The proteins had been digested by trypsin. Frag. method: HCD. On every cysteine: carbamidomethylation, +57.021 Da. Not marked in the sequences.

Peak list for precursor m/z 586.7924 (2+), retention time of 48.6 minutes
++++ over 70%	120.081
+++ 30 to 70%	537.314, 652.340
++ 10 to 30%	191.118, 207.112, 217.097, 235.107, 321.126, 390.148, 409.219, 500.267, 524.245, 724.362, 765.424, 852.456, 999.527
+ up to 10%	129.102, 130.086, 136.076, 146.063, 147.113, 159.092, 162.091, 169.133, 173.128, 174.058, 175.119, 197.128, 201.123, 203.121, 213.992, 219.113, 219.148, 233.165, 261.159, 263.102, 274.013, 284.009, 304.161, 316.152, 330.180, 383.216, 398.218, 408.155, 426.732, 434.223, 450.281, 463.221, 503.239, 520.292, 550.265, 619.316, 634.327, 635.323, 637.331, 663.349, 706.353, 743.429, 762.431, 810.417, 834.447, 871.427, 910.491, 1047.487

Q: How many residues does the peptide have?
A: 9 amino acid residues.

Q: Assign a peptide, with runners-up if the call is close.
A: (+42.01)-MFSLDSFRK (0.99)

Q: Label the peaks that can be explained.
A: 120.08 is Imm-F, 129.10 is y1-H2O, 130.09 is y1-NH3, 146.06 is a1, 147.11 is y1, 173.13 is int SL-CO, 174.06 is b1, 201.12 is int SL, 207.11 is int FS-CO, 217.10 is int FS-H2O, 235.11 is int FS, 316.15 is int SLD, 321.13 is b2, 383.22 is y6 2+, 390.15 is b3-H2O, 408.16 is b3, 426.73 is y7 2+, 450.28 is y3, 463.22 is int FSLD, 500.27 is y8 2+, 520.29 is y4-NH3, 537.31 is y4, 634.33 is y5-H2O, 652.34 is y5, 765.42 is y6, 834.45 is y7-H2O, 852.46 is y7, 999.53 is y8

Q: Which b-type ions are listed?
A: b1, b2 and b3.